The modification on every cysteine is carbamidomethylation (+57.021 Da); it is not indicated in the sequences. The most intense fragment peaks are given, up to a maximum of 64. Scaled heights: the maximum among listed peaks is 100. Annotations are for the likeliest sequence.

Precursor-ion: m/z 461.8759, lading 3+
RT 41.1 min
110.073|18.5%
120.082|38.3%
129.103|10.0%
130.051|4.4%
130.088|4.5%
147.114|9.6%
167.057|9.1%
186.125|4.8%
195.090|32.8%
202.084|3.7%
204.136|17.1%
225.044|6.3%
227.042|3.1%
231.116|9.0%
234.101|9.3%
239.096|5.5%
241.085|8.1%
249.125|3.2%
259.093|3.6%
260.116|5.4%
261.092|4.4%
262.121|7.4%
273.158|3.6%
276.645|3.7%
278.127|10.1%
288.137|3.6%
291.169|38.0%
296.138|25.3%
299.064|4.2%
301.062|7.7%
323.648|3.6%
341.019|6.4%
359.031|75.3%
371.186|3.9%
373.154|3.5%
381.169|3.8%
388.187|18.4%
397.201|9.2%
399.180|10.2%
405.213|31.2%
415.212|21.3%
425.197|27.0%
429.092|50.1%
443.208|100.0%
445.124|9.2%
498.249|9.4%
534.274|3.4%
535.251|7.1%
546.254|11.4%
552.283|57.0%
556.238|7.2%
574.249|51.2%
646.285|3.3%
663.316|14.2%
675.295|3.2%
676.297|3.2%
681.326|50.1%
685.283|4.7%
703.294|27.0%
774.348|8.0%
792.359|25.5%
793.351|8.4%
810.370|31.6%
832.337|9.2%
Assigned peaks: y1 147.114 | y2 204.136 | y3 291.169 | y4 405.213 | y5 552.283 | y5++ 276.645 | y6 681.326 | y7 810.370 | b2 195.090 | b3 296.138 | b4 443.208 | b5 574.249 | b6 703.294 | b7 832.337 | y1-H2O 129.103 | y1-NH3 130.088 | y2-H2O 186.125 | y3-H2O 273.158 | y4-NH3 388.187 | y5-H2O 534.274 | y5-NH3 535.251 | y6-H2O 663.316 | y7-H2O 792.359 | y7-NH3 793.351 | b3-H2O 278.127 | b4-H2O 425.197 | b5-H2O 556.238 | b6-H2O 685.283 | a4 415.212 | a5 546.254 | a6 675.295 | NS internal 202.084 | TF-H2O internal 231.116 | EE-H2O internal 241.085 | TF internal 249.125 | EE internal 259.093 | ME internal 261.092 | FN internal 262.121 | H immonium 110.073 | F immonium 120.082
Plausible peptides:
* HGTFMEEFNSGK [confident, 99%]
Mods: none | Monoisotopic mass: 1382.5925 Da | From protein: Ubiquitin conjugation factor E4 B (UBE4B, O95155) | Protein positions: 1010-1021 | Protein's organism: Homo sapiens | Precursor neutral mass: 1382.606 Da | Residues the ladder does not order: H1-G2

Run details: The sample is from Homo sapiens. The experiment used HCD for fragmentation.